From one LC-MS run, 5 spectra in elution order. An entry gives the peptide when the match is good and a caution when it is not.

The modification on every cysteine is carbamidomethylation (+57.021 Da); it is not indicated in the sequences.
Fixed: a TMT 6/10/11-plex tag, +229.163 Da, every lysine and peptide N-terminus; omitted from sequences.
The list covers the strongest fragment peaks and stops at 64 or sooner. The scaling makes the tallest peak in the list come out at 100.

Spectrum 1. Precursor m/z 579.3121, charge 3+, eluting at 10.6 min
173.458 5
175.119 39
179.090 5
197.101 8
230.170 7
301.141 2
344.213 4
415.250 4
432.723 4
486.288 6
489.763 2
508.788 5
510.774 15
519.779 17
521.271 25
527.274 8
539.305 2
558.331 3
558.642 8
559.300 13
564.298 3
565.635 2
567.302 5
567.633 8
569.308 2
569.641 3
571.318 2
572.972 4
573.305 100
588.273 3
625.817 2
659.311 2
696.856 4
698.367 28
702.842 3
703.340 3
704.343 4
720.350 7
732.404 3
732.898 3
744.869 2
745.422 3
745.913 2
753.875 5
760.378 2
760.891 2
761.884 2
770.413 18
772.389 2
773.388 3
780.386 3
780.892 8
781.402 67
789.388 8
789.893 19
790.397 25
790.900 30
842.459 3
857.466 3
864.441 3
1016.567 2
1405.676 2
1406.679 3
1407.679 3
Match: NAAPDKAPGSGDR, carrying a sodium ion in place of a proton (+21.982 Da) at an undetermined site
ID confidence: highly likely, 90%
Taxon: Homo sapiens | Neutral mass: 1734.914 Da
Peaks accounted for:
y1	175.119
intact tag	230.170
b1	344.213
b2	415.250
b3	486.288
y8(2+)	508.788
b6(2+)	539.305
precursor-H2O(3+)	573.305
y6	588.273
y10(2+)	625.817
y7	659.311
y12(2+)	696.856
b5	720.350
b12(2+)	781.402
y8	1016.567

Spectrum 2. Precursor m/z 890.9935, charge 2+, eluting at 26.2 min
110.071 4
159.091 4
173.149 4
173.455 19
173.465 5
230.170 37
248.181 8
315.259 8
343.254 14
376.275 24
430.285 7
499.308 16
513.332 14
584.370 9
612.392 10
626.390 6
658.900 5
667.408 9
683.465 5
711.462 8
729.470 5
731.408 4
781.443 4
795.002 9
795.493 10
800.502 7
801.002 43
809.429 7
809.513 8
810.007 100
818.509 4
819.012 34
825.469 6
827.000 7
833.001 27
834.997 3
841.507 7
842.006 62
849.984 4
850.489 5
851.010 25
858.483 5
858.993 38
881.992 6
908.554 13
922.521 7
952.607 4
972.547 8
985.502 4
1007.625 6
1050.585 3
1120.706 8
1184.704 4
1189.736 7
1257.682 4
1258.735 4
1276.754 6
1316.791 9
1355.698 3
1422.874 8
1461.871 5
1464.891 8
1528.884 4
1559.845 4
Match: LSS[+79.9663]LVIQM[+15.9949]AHK
ID confidence: almost certain, 98%
Modifications: phosphorylation on S3 and oxidation on M8 | Precursor mass error: +0.0 ppm | Taxon: Homo sapiens | Neutral mass: 1779.972 Da
Peaks accounted for:
imm. H	110.071
intact tag	230.170
a1	315.259
b1	343.254
y1	376.275
b2	430.285
b3-H3PO4	499.308
y2	513.332
y3	584.370
b4-H3PO4	612.392
y4-CH4SO	667.408
b5-H3PO4	711.462
y4	731.408
a5	781.443
b5	809.429
precursor-H3PO4(2+)	842.006
precursor-CH4SO(2+)	858.993
precursor-H2O(2+)	881.992
y6-CH4SO	908.554
b6	922.521
b7-H3PO4	952.607
y6	972.547
y7-CH4SO	1007.625
b7	1050.585
y8-CH4SO	1120.706
y8	1184.704

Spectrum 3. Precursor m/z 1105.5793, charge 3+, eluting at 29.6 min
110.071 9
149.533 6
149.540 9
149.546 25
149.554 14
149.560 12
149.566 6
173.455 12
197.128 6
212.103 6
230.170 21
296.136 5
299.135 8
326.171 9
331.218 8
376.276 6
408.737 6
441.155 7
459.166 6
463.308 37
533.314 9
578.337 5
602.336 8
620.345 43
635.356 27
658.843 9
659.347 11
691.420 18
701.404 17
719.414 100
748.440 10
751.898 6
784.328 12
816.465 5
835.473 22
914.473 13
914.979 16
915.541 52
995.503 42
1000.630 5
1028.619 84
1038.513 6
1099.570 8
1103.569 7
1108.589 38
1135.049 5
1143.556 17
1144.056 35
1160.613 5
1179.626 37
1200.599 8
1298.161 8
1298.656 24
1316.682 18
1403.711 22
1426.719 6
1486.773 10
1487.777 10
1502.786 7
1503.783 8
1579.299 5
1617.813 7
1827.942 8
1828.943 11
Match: TTTSVPVLPNSCPLDVSHAICSIGDSK selected as M+1
ID confidence: almost certain, 98%
Modifications: only the fixed ones | Taxon: Homo sapiens | Neutral mass: 3313.716 Da (M+1 peak)
Peaks accounted for:
imm. H	110.071
internal VP	197.128
internal PN	212.103
intact tag	230.170
internal SHA	296.136
internal PNS	299.135
internal PLD	326.171
b1	331.218
y1	376.276
internal PNSC	459.166
y2	463.308
b3	533.314
y3	578.337
b4-H2O	602.336
b4	620.345
y4	635.356
y10(2+)	658.843
y10(2+) iso1	659.347
a5	691.420
b5-H2O	701.404
b5	719.414
y5	748.440
y12(2+)	751.898
b6	816.465
y6	835.473
y15(2+)	914.473
y15(2+) iso1	914.979
b7	915.541
y7	995.503
a8	1000.630
b8	1028.619
precursor-NH3(3+)	1099.570
b19(2+)	1103.569
y8	1108.589
y19-NH3(2+)	1135.049
y19(2+)	1143.556
y19(2+) iso1	1144.056
y9	1179.626
y22(2+)	1298.161
y22(2+) iso1	1298.656
y10	1316.682
y11	1403.711
b12	1486.773
b12 iso1	1487.777
y12	1502.786
y12 iso1	1503.783
y13	1617.813
y15	1827.942
y15 iso1	1828.943

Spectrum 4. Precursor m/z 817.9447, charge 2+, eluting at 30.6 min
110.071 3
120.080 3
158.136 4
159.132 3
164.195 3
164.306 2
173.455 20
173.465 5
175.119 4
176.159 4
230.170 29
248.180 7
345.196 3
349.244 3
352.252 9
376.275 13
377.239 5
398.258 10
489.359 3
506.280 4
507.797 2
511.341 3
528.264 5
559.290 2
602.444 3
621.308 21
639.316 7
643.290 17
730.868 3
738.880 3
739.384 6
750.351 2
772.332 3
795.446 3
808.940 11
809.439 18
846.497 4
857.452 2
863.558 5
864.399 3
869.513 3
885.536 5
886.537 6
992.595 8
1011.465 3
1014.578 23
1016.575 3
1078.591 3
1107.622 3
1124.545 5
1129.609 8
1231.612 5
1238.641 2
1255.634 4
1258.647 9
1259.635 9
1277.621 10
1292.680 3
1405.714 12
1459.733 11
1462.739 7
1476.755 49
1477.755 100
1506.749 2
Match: unidentified
Neutral mass: 1633.875 Da

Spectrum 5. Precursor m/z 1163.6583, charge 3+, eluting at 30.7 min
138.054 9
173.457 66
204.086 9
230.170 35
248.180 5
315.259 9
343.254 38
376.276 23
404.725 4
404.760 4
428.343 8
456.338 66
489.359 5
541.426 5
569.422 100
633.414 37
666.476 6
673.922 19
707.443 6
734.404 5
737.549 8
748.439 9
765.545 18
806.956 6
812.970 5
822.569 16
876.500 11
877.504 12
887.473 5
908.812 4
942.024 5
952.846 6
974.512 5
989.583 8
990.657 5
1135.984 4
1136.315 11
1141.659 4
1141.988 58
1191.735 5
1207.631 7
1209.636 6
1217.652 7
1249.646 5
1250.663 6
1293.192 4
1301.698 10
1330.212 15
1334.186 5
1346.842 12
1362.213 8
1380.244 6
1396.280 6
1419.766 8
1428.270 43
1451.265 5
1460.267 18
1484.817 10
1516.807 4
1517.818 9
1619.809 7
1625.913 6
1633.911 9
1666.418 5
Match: LILPVGPAGGNQM[+15.9949]LEQYDKLQDGSIK selected as M+1
ID confidence: almost certain, 99%
Modifications: oxidation on M13 | Taxon: Homo sapiens | Neutral mass: 3487.953 Da (M+1 peak)
Peaks accounted for:
intact tag	230.170
a1	315.259
b1	343.254
y1	376.276
a2	428.343
b2	456.338
y2	489.359
a3	541.426
b3	569.422
y4	633.414
b4	666.476
y8(2+)	673.922
a5	737.549
y5	748.439
b5	765.545
y10(2+)	812.970
b6	822.569
y6	876.500
y6 iso1	877.504
y7	989.583
b8	990.657
precursor-CH4SO(3+)	1141.988
y18-CH4SO(2+)	1217.652
y18(2+)	1249.646
y21-CH4SO(2+)	1330.212
y8	1346.842
y21(2+)	1362.213
b22-NH3(2+)	1419.766
b22(2+)	1428.270
y23-H2O(2+)	1451.265
y23(2+)	1460.267
y24-CH4SO(2+)	1484.817
y24(2+)	1516.807

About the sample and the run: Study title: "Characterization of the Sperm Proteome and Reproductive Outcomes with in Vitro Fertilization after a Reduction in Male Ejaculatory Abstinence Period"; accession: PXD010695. Sample organism: Homo sapiens. Recorded for this sample: material: sperm from semen; clinical group: normal. Protease used: trypsin. Acquisition details: instrument Orbitrap Fusion, fragmentation HCD.